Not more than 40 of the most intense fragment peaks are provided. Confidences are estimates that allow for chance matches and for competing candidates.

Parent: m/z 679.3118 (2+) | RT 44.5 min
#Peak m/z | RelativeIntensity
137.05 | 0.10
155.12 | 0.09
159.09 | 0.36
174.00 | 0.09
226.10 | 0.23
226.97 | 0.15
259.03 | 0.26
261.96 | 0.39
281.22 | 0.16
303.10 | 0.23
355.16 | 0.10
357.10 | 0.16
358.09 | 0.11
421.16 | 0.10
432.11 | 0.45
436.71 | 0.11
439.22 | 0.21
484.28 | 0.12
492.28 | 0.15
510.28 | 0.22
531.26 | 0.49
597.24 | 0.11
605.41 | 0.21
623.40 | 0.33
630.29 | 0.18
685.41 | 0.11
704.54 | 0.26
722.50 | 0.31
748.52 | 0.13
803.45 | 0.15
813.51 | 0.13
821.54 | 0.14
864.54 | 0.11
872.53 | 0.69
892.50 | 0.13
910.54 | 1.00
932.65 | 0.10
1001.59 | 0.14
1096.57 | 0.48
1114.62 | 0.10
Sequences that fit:
- TC[Carbamidomethyl]WPTDLEEAK[Label:13C(6)15N(2)] [confident]
Molecular formula: C52[13C]6H88N12[15N]2O21S | Calculated monoisotopic mass: 1356.6111 Da | Precursor error: -1.5 ppm | Explained intensity: 38% | Protein's organism: Homo sapiens | Observed mass: 1356.609 Da
Fragment annotation:
155.12 → y1+
226.10 → y2+
355.16 → y3+
484.28 → y4+
597.24 → y5+
357.10 → y6++
813.51 → y7+
910.54 → y8+
1096.57 → y9+
261.96 → b2+
137.05 → y1-H2O+
892.50 → y8-H2O+
1114.62 → b9-H2O+
159.09 → imm W

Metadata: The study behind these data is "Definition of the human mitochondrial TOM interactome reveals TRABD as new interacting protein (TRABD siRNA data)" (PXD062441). The specimen is from Homo sapiens. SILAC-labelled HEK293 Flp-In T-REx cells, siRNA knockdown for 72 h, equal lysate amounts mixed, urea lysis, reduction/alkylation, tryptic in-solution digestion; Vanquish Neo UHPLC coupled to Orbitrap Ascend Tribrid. The sample: strain: HEK293 Flp-In T-REx; material: whole cell lysate; medium: SILAC DMEM high glucose with 10% dialyzed FBS; time: 72 h after siRNA transfection; silac mix: TRABD siRNA versus non-targeting siRNA. Proteolysis was carried out with trypsin. Tandem mass spectra were obtained on Orbitrap Ascend by means of HCD fragmentation. Fragment tolerance: 0.5 m/z.